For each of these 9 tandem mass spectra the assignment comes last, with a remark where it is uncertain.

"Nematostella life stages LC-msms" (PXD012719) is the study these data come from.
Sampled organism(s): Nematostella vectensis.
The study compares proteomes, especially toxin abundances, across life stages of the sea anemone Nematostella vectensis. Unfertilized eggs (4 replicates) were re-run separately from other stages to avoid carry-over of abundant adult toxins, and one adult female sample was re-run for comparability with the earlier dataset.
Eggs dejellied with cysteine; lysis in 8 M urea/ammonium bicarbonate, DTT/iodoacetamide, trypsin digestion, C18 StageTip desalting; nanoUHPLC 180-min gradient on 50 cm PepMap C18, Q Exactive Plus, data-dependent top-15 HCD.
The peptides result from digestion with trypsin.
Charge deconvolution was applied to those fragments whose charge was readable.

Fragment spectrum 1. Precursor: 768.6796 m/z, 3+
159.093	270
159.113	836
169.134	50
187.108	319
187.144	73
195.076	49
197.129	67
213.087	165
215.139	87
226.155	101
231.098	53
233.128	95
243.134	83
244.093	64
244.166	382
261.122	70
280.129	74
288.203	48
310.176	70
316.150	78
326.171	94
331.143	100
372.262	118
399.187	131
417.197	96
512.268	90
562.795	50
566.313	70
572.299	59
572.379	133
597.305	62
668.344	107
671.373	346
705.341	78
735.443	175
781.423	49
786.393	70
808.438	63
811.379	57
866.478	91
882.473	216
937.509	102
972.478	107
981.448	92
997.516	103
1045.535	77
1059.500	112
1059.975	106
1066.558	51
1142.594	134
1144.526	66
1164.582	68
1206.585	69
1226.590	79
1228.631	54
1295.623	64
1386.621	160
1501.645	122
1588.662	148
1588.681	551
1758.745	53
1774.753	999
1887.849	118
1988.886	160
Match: unknown

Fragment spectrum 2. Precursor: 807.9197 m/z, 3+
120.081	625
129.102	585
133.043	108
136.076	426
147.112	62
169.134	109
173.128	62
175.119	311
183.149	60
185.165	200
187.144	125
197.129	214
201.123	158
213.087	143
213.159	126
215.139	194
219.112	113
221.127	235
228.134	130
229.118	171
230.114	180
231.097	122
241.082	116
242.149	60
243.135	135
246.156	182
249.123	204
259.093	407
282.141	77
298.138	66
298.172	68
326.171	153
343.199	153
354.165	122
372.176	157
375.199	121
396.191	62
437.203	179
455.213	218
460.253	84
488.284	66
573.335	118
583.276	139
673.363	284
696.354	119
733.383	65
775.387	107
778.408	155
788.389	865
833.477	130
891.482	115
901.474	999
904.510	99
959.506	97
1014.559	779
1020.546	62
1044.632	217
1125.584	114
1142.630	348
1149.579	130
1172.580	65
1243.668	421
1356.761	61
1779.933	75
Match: unknown

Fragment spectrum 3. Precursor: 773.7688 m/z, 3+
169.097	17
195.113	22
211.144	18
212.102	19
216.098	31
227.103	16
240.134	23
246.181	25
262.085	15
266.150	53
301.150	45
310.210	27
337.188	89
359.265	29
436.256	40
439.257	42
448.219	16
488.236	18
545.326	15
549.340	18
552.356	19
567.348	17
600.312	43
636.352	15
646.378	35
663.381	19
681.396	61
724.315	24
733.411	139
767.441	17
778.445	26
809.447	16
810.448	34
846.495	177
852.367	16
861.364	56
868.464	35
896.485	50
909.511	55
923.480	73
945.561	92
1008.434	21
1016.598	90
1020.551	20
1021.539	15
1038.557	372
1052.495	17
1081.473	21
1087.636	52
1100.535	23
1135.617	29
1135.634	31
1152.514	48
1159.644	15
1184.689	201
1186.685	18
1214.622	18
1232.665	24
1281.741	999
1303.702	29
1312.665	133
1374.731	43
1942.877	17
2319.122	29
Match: TLKGKYAFIHDAPILEYLAR, probability 25%
Annotation: 439.26 -> y7++; 896.49 -> y15++; 909.51 -> b8; 1159.64 -> b10 +IH; 778.45 -> b14++

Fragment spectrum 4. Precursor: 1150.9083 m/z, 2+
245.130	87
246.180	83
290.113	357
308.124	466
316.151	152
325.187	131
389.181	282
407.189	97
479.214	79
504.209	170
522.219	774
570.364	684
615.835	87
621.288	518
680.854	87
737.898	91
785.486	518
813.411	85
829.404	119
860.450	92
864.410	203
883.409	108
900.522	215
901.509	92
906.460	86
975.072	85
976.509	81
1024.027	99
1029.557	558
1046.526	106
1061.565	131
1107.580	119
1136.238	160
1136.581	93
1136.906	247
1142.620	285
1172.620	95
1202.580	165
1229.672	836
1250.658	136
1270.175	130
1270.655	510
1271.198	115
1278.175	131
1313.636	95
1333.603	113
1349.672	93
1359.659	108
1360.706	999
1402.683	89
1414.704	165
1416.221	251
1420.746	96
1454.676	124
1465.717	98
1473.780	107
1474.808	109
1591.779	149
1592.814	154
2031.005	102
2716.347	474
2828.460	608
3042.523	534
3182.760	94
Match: no confident match

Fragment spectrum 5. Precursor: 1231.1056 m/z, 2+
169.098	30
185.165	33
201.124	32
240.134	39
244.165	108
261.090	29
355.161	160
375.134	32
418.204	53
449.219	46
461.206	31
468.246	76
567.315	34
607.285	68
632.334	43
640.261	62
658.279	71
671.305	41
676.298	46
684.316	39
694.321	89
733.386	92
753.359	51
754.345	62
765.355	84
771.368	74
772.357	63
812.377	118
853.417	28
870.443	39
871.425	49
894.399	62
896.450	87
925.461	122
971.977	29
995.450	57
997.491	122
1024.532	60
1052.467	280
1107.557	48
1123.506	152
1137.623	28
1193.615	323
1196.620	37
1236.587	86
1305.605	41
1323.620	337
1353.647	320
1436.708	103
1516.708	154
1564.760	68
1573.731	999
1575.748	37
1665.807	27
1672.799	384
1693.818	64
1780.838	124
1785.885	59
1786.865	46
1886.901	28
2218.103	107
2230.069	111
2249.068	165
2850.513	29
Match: unidentified

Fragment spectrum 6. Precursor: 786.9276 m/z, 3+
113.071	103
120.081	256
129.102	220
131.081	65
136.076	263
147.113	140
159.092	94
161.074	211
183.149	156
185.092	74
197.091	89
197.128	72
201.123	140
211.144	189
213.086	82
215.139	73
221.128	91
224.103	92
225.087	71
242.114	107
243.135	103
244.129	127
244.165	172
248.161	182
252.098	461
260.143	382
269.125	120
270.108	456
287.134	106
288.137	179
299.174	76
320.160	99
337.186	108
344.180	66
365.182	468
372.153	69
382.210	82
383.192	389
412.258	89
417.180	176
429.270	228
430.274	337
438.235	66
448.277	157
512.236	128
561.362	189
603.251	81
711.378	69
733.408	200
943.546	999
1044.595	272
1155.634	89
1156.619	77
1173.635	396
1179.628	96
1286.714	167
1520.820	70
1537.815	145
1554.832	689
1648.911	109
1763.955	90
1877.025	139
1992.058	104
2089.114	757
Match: no confident match

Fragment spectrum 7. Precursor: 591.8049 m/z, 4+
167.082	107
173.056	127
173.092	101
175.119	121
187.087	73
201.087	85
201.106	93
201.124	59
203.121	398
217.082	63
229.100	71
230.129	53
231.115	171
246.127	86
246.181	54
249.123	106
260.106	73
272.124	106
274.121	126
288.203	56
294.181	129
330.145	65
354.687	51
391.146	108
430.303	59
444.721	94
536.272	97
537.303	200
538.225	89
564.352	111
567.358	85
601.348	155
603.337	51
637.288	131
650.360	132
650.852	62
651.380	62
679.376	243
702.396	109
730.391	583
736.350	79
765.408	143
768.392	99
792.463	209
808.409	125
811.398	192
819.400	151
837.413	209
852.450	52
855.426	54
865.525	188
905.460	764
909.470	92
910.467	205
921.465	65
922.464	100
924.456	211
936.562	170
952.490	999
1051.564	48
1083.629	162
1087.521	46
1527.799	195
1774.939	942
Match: not identified

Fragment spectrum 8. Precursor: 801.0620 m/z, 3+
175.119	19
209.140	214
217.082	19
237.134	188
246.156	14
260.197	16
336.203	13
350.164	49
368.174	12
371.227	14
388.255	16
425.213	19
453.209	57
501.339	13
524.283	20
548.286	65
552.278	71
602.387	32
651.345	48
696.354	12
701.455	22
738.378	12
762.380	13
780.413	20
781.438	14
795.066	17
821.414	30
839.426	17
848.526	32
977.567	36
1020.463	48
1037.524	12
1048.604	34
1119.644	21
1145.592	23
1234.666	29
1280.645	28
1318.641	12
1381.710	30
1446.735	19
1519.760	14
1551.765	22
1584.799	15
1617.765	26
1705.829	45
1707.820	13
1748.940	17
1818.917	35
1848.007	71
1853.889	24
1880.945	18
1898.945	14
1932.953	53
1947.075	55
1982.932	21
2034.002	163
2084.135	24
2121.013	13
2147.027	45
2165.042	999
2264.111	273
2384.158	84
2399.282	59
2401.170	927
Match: no confident match

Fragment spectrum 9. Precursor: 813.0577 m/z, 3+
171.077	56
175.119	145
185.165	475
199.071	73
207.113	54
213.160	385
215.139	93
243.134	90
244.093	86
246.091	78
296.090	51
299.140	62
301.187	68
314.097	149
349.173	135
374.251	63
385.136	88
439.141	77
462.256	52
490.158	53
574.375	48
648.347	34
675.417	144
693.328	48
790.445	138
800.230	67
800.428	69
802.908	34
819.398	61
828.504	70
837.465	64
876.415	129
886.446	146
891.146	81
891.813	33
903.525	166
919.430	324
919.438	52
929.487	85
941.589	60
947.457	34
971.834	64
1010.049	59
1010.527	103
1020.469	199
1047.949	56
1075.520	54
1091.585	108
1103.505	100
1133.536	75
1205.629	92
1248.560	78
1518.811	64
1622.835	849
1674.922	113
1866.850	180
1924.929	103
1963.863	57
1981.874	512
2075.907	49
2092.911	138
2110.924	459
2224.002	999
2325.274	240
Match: IVLEDDNSSEENGMLDTSLAKR at M+1, probability 90%
Intensity explained: 52%
Order not fixed by the main ion series: I1-V2, S8-E11, G13-M14, S18-L19, A20-K21
Annotation: 175.12 -> y1 +R; 374.25 -> y3 +AK; 574.38 -> y5 +SL; 675.42 -> y6 +T; 790.45 -> y7 +D; 903.53 -> y8 +L; 1091.59 -> y10 +GM; 1205.63 -> y11 +N; 819.40 -> y15++; 876.42 -> y16++ +N; 1866.85 -> y17 +D; 1981.87 -> y18 +D; 2110.92 -> y19 +E; 2224.00 -> y20 +L; 213.16 -> b2 +IV; 1963.86 -> y18-H2O; 2092.91 -> y19-H2O; 1103.51 -> y20-H2O++; 185.17 -> a2; 215.14 -> int LE-CO; 243.13 -> int LE; 244.09 -> int EN